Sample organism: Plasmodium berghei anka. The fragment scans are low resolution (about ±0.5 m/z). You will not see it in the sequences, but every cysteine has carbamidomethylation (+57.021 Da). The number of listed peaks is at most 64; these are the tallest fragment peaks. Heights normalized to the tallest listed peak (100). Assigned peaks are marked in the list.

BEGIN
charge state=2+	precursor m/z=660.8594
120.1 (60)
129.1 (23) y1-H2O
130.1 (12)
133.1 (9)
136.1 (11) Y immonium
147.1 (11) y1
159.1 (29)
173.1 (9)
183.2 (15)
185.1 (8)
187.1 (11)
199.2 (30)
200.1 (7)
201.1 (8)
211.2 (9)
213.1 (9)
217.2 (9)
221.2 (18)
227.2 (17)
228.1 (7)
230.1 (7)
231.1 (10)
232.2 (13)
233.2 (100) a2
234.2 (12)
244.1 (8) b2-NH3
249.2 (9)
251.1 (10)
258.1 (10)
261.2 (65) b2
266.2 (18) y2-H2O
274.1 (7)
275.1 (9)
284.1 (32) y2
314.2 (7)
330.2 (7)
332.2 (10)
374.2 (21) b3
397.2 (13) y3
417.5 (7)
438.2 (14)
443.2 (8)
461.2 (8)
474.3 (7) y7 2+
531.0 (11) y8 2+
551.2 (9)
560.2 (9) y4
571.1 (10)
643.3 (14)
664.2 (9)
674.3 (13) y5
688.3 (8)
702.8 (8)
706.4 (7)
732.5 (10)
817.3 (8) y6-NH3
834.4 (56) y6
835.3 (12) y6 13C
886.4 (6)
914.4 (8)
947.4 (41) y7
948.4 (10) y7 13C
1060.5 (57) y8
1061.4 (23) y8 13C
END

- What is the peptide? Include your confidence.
  FILICNYIHK
Match probability: 0.99

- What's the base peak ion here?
  The signal at m/z 233.2 corresponds to a2, namely the first 2 residues (FI), charge 1+, minus CO.

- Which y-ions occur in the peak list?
  y1, y2, y3, y4, y5, y6, y7 and y8.

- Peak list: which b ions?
  b2 and b3.

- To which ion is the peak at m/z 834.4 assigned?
  m/z 834.4 corresponds to y6, i.e. the last 6 residues (CNYIHK), charge 1+.